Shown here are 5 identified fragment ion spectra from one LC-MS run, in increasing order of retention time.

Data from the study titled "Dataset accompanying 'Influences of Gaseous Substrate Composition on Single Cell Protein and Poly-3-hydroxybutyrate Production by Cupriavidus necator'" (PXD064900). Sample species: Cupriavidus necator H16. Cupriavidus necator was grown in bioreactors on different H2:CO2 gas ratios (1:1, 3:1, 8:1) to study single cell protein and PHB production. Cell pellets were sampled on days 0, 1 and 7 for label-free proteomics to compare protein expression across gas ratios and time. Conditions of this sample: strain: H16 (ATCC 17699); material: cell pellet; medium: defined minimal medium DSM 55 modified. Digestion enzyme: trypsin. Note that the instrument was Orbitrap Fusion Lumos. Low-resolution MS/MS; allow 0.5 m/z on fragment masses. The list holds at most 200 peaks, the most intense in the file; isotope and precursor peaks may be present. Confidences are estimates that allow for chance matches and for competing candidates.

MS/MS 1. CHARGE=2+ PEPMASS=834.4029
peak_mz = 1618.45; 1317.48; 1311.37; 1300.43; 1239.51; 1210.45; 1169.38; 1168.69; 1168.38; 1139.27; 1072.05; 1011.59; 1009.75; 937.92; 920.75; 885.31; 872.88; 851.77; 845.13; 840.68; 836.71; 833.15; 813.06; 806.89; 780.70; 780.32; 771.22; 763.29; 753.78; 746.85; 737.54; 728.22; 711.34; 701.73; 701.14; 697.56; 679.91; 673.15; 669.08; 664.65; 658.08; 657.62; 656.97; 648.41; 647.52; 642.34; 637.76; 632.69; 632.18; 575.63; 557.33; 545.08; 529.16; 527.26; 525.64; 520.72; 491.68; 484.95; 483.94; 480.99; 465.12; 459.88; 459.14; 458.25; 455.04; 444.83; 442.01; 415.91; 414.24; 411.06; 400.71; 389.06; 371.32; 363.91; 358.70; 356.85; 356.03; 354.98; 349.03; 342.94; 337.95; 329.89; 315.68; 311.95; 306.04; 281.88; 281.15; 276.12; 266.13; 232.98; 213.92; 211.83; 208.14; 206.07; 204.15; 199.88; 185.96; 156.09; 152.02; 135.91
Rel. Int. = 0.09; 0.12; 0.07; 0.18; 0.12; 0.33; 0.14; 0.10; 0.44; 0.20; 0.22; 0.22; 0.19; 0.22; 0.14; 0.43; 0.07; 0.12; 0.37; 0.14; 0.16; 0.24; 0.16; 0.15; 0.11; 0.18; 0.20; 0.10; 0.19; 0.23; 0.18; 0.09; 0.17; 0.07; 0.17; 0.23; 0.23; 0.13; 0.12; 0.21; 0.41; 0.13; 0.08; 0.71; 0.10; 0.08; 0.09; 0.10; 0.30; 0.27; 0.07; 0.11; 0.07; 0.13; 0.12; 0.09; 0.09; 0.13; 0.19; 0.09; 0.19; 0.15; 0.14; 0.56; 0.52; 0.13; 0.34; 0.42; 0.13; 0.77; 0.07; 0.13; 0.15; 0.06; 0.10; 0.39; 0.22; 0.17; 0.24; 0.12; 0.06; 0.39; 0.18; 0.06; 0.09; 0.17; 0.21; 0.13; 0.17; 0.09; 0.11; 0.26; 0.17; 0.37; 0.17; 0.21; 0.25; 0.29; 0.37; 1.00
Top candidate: EGGGQAPDAGADLASPVR (prob. 0.90)
Modifications: none; Molecular formula: C68H110N22O27; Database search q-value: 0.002; Measured neutral mass: 1666.791 Da
Marked peaks: 371.32: y3+, 411.06: b5-H2O+, 458.25: y4+, 459.14: y4+ iso1, 529.16: y5+, 642.34: y6+, 885.31: y9+, 1139.27: b13+, 1168.38: y12+, 1210.45: b14+, 1239.51: y13+

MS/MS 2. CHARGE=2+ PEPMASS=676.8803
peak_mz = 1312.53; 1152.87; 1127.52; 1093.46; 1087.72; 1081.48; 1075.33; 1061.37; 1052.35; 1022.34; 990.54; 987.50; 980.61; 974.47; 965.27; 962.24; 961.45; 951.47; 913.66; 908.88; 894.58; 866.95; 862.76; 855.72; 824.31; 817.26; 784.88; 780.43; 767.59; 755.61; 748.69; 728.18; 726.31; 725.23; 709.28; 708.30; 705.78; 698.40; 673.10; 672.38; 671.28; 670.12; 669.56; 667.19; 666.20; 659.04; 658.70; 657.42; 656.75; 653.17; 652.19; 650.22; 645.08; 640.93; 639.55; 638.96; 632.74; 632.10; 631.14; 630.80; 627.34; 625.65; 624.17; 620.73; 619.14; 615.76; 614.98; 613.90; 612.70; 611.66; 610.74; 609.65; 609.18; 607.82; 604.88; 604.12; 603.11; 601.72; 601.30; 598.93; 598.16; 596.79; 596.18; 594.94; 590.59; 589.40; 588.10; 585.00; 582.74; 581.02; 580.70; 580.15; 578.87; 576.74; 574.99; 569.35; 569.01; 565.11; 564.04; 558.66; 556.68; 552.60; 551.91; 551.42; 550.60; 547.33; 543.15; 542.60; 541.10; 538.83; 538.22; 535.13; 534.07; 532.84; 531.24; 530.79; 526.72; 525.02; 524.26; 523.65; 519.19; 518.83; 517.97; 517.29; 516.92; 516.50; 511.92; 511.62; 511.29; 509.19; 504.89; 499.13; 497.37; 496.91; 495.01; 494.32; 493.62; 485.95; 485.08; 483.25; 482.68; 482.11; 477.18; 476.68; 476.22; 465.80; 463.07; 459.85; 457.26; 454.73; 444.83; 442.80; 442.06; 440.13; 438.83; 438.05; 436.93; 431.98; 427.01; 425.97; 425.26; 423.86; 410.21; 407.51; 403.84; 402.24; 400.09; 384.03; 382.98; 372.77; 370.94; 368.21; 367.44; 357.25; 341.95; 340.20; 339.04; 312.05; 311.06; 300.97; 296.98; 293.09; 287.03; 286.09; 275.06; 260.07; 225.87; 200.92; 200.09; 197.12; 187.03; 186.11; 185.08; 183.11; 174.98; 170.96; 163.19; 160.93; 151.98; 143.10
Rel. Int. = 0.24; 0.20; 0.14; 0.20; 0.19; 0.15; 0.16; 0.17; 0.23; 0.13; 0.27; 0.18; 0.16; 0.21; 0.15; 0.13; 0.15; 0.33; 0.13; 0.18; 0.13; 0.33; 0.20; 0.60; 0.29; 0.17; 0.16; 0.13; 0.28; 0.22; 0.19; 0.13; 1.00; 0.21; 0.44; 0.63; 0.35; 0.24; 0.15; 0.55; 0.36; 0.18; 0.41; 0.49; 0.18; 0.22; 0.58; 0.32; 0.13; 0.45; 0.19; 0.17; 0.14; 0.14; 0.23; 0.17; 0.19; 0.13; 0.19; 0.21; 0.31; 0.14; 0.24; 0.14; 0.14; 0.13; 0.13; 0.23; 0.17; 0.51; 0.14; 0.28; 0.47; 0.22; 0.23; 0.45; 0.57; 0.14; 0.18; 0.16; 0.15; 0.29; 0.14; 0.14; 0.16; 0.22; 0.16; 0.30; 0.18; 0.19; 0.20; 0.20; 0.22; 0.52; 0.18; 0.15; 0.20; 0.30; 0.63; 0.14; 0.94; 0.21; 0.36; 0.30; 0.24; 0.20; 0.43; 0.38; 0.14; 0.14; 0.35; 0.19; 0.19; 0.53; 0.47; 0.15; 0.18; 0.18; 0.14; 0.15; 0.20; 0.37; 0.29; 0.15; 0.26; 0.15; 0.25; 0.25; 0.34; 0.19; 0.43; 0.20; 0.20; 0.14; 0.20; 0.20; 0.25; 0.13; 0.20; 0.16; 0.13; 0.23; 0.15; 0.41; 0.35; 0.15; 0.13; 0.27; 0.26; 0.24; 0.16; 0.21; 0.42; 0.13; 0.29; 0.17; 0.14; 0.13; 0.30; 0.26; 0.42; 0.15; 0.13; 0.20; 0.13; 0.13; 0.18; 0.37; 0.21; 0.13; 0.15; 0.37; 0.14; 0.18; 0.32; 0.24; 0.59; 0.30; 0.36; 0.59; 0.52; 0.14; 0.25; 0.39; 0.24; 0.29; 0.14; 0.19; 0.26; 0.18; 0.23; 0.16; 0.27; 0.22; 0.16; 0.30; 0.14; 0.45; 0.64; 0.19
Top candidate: ALTALNAAPQAAVAA (prob. 0.90)
Modifications: none; Molecular formula: C59H101N17O19; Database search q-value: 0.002; Measured neutral mass: 1351.746 Da
Marked peaks: 160.93: y2+, 185.08: b2+, 260.07: y3+, 286.09: b3+, 357.25: b4+, 402.24: y5+, 627.34: y7+, 698.40: y8+, 726.31: b8+, 951.47: b10+, 1093.46: b12+

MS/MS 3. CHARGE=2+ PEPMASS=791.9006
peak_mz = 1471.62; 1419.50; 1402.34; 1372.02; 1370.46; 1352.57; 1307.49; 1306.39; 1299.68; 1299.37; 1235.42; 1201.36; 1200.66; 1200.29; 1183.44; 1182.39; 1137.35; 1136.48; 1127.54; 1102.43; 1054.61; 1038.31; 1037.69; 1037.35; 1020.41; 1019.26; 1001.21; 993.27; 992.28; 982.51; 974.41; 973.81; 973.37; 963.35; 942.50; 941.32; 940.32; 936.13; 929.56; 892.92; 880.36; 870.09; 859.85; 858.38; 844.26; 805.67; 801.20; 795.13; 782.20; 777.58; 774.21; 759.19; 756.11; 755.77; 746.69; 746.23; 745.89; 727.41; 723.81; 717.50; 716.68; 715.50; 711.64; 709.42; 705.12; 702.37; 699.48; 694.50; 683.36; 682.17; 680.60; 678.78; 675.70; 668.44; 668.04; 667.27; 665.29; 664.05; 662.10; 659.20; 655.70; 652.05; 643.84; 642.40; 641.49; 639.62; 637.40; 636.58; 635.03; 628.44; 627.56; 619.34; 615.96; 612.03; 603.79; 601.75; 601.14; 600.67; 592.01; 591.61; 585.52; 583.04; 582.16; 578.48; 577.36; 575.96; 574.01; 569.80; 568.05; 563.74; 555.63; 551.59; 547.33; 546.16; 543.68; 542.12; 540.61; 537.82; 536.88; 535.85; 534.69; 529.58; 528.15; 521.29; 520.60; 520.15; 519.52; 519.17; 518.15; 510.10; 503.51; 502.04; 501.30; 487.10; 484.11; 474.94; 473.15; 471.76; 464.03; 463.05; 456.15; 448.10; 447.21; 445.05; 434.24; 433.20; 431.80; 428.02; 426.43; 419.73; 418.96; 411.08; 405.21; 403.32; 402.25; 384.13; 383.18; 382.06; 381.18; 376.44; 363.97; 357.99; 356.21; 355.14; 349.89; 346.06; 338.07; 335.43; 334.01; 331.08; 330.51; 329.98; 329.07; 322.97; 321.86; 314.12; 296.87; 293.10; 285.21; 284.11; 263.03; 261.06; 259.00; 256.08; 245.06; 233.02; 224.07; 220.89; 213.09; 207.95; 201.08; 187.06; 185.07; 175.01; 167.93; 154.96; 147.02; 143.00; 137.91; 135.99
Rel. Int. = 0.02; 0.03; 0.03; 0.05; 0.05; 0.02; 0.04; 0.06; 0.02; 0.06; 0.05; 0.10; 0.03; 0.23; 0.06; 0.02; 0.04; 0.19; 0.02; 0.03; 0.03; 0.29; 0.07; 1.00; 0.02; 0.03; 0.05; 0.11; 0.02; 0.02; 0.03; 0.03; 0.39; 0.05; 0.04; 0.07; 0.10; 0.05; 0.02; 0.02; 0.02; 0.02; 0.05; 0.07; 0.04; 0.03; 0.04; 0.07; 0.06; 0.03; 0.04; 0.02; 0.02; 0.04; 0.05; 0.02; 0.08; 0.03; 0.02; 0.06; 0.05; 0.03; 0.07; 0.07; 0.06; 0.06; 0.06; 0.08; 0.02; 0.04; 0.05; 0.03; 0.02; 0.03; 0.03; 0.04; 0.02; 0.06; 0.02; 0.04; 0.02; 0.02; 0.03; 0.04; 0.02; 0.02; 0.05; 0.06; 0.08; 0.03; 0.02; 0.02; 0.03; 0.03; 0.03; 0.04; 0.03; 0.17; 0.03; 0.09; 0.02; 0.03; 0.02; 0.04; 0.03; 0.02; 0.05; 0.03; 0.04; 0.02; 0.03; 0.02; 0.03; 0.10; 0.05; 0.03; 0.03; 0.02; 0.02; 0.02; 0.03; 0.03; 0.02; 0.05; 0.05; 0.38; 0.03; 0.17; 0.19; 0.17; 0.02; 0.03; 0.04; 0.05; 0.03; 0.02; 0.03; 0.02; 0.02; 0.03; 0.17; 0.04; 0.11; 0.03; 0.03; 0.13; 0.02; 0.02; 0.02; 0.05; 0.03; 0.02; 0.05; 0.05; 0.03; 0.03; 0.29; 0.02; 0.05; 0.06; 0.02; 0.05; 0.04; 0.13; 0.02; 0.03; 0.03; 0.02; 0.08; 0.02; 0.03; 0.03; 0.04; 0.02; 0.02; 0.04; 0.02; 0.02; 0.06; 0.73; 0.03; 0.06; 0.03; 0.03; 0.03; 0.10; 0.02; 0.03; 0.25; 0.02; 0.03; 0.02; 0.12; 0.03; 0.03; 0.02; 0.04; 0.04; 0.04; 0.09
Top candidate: VIAVYPGTFDPM[Oxidation]TR (prob. 0.99)
Modifications: oxidation on M12; Molecular formula: C72H111N17O21S; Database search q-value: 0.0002; Measured neutral mass: 1581.787 Da
Marked peaks: 135.99: imm(Y), 175.01: y1+, 185.07: a2+, 213.09: b2+, 256.08: a3+, 259.00: y2-NH3+, 284.11: b3+, 355.14: a4+, 383.18: b4+, 384.13: b4+ iso1, 433.20: y7-H2O++, 510.10: y9-H2O++, 518.15: a5+, 520.15: y4+, 546.16: b5+, 547.33: b5+ iso1, 591.61: y10-H2O++, 600.67: y10++, 782.20: y6+, 940.32: y8+, 941.32: y8+ iso1, 1037.35: y9+, 1182.39: y10-H2O+, 1183.44: y10-NH3+, 1200.29: y10+, 1352.57: y12-H2O+

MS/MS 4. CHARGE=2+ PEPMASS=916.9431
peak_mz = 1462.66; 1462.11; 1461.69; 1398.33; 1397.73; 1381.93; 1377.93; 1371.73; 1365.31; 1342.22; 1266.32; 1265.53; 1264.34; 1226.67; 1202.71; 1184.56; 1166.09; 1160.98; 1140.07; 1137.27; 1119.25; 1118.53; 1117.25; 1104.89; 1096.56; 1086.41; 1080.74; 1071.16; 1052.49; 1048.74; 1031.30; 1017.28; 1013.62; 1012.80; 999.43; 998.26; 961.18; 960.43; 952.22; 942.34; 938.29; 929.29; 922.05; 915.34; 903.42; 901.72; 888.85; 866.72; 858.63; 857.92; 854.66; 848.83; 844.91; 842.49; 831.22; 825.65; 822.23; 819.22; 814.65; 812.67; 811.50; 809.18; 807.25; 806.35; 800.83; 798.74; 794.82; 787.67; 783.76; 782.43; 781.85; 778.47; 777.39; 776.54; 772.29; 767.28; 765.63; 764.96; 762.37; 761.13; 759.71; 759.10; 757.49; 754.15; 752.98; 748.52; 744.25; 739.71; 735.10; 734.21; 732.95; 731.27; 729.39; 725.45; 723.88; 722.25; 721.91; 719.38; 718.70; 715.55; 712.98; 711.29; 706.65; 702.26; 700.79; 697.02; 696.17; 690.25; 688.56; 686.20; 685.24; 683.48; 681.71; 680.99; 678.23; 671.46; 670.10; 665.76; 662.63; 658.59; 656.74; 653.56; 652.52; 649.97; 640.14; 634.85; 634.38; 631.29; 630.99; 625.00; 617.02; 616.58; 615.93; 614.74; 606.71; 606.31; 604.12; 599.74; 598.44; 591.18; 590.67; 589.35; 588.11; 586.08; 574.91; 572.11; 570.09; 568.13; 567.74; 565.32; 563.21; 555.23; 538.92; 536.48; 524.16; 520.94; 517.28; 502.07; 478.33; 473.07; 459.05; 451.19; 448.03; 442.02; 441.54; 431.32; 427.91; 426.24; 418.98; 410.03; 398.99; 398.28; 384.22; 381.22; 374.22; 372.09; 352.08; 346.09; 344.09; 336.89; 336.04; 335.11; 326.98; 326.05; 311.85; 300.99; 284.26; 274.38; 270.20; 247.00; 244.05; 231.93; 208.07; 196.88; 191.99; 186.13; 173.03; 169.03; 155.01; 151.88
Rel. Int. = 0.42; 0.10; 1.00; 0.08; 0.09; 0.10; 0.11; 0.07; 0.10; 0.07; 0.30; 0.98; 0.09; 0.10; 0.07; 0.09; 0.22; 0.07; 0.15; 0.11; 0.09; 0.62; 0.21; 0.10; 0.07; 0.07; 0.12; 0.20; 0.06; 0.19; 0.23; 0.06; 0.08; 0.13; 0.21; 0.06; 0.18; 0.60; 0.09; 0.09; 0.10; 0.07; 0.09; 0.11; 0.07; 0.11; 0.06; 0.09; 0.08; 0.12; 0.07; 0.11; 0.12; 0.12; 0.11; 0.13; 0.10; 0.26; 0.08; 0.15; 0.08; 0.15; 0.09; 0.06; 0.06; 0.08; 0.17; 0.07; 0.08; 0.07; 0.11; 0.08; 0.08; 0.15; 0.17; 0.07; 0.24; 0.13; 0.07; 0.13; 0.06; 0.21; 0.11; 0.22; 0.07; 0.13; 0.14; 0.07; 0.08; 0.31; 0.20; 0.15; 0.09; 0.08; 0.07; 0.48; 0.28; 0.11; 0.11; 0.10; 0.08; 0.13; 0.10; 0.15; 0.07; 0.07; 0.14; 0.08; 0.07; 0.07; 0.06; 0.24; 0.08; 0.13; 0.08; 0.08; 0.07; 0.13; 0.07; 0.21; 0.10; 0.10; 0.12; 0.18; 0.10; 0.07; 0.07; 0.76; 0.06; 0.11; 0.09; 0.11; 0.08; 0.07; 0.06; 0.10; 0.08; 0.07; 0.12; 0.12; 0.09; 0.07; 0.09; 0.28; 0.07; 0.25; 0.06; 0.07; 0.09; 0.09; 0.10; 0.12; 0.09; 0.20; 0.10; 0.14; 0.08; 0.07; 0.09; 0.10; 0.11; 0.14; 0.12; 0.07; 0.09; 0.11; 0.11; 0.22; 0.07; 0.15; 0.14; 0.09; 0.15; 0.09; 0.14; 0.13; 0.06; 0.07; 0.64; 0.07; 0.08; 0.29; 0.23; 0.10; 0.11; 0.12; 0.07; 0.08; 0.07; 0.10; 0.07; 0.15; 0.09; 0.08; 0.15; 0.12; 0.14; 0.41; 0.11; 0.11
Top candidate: GADGAPVFSAESLGEAAAGR (prob. 0.99)
Modifications: none; Molecular formula: C77H121N23O29; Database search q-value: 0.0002; Measured neutral mass: 1831.872 Da
Marked peaks: 244.05: b3+, 300.99: b4+, 344.09: a5+, 372.09: b5+, 374.22: y4+, 451.19: b6-H2O+, 568.13: b7+, 631.29: y7+, 960.43: y10+, 1118.53: y12+, 1184.56: b13-H2O+, 1265.53: y13+, 1461.69: y15+

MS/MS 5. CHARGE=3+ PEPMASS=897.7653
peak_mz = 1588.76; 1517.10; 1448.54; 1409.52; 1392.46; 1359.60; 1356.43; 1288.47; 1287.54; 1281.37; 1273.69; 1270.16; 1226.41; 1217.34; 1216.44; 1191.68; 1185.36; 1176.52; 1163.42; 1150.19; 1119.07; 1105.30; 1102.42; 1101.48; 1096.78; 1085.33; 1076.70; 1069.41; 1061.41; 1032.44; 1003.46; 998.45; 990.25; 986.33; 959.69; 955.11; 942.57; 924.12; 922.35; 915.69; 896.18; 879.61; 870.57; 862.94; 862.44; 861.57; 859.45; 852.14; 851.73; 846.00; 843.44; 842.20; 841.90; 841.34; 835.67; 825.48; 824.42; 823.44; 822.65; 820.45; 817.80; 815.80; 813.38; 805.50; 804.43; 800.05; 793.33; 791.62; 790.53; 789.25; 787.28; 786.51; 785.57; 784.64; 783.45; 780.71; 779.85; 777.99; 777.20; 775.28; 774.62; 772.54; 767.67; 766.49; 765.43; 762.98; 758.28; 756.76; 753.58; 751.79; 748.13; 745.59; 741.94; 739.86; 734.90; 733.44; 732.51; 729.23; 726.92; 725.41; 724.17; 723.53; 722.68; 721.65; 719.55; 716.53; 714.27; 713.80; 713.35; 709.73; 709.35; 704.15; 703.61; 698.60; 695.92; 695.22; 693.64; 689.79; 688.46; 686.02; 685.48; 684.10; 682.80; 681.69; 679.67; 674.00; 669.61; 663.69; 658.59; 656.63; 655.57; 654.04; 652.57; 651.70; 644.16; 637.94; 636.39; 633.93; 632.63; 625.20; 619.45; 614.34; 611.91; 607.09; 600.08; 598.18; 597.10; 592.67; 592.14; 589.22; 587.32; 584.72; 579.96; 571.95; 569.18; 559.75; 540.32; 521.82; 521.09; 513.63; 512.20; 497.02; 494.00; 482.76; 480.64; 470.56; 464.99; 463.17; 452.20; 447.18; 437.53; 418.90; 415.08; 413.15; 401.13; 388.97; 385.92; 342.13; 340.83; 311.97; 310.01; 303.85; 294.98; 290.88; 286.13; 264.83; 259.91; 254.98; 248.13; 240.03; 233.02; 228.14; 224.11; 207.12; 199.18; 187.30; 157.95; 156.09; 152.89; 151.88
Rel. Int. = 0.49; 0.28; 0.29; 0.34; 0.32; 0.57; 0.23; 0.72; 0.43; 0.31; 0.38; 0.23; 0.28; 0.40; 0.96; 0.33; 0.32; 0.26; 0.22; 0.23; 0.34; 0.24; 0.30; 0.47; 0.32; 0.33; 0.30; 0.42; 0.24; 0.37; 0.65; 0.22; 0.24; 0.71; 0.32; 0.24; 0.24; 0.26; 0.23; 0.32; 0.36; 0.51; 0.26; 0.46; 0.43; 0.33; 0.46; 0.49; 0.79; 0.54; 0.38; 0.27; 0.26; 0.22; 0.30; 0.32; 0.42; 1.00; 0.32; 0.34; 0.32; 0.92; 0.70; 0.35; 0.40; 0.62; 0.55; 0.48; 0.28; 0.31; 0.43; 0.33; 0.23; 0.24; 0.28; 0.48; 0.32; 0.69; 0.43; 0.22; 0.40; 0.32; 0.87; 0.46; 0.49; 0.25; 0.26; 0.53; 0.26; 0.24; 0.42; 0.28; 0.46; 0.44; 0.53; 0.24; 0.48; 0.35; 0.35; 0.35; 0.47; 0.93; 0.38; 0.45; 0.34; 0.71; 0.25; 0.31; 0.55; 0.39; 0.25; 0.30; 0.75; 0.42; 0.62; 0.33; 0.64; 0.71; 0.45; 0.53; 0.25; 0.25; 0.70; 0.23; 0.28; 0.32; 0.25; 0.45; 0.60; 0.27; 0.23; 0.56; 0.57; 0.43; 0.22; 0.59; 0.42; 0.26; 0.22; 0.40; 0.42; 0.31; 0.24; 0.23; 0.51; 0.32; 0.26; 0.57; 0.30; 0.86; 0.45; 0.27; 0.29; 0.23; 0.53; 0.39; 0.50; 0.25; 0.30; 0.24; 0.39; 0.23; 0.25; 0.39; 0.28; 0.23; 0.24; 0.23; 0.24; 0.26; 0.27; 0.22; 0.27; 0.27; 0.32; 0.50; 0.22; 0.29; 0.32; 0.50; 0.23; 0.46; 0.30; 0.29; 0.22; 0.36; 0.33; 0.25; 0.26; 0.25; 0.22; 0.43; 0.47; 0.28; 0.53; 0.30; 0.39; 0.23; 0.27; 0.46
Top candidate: LINAQFSQSQESAADDYSFDLLTK (prob. 0.90)
Modifications: none; Molecular formula: C118H179N29O43; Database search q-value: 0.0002; Measured neutral mass: 2690.274 Da
Marked peaks: 248.13: y2+, 540.32: b5+, 589.22: y5+, 644.16: y11++, 679.67: y12++, 723.53: y13++, 823.44: y7+, 824.42: y7+ iso1, 851.73: y15++, 959.69: y17++, 986.33: y8+, 1076.70: y19++, 1101.48: y9+, 1102.42: y9+ iso1, 1216.44: y10+, 1217.34: y10+ iso1, 1287.54: y11+